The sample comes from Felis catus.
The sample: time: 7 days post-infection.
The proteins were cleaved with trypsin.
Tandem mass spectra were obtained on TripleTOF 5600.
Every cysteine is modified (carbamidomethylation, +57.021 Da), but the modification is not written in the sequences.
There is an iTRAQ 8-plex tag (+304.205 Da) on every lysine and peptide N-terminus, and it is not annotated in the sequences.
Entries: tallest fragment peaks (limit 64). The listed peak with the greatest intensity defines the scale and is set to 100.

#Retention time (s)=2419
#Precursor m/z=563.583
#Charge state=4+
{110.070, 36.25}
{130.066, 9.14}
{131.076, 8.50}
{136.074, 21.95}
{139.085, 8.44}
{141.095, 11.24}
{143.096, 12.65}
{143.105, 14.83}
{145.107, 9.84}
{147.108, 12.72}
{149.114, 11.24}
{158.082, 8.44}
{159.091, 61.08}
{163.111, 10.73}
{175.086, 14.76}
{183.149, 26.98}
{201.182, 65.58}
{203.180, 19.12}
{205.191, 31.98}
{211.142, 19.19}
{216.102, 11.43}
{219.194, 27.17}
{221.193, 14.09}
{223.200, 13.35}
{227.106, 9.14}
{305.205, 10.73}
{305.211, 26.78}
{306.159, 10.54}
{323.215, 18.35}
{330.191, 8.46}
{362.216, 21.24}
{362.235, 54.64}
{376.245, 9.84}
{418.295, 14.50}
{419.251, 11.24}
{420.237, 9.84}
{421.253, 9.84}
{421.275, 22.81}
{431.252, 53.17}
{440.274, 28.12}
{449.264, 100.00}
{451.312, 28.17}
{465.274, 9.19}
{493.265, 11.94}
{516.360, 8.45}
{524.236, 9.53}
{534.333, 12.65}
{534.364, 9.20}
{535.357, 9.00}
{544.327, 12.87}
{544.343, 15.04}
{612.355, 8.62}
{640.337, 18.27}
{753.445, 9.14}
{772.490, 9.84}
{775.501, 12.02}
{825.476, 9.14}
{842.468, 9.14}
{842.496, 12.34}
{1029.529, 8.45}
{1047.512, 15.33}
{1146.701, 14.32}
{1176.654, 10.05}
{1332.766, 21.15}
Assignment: GSIPLFWSQRPNLK (0.99)
Modified residues: only the fixed ones; Calculated monoisotopic mass: 2250.3098 Da; Intensity explained: 34%; Observed mass: 2250.303 Da; Order not shown by the fragments: I3-L5, S8-R10, P11-L13
Annotated peaks: 159.091 is imm W; 362.235 is b1; 421.275 is a2; 431.252 is b2-H2O; 449.264 is b2; 451.312 is y1; 534.364 is a3; 544.343 is b3-H2O; 772.490 is b5; 775.501 is y4; 1146.701 is y7; 1332.766 is y8